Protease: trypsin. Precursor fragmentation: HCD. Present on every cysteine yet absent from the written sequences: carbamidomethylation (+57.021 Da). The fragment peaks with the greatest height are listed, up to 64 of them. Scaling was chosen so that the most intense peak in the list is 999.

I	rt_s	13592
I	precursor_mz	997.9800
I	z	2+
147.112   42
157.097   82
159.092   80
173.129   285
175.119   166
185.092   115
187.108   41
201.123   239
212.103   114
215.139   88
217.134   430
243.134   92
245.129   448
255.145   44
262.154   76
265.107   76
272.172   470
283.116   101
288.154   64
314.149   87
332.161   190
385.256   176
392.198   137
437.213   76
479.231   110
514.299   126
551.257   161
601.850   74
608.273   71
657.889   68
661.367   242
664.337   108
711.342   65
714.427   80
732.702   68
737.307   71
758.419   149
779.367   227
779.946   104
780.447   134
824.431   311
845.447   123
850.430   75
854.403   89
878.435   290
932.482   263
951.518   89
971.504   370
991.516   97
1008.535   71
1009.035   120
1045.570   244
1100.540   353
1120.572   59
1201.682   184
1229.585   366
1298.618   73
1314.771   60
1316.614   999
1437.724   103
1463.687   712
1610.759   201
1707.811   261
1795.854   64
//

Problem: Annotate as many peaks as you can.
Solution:
mz,ion
175.119,y1 +R
272.172,y2 +P
385.256,y3 +I
514.299,y4 +E
661.367,y5 +F
824.431,y6 +Y
971.504,y7 +F
1100.540,y8 +E
1229.585,y9 +E
1316.614,y10 +S
1463.687,y11 +F
1610.759,y12 +F
1707.811,y13 +P
854.403,y13(2+)
201.123,b2 +SL
288.154,b3 +S
255.145,y2-NH3
1298.618,y10-H2O
173.129,a2
157.097,SP-CO internal
185.092,SP internal
215.139,EI-CO internal
217.134,PF-CO internal
243.134,EI internal
245.129,PF internal
314.149,SPF-H2O internal
332.161,SPF internal
392.198,PFF internal
479.231,SPFF internal
608.273,PFFSE internal

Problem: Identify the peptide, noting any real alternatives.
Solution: SLSPFFSEEFYFEIPR 99%

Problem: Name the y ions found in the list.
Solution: y1, y2, y3, y4, y5, y6, y7, y8, y9, y10, y11, y12 and y13.

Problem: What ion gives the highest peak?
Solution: The ion observed at m/z 1316.614 is y10. It represents the last 10 residues (SEEFYFEIPR), charge 1+.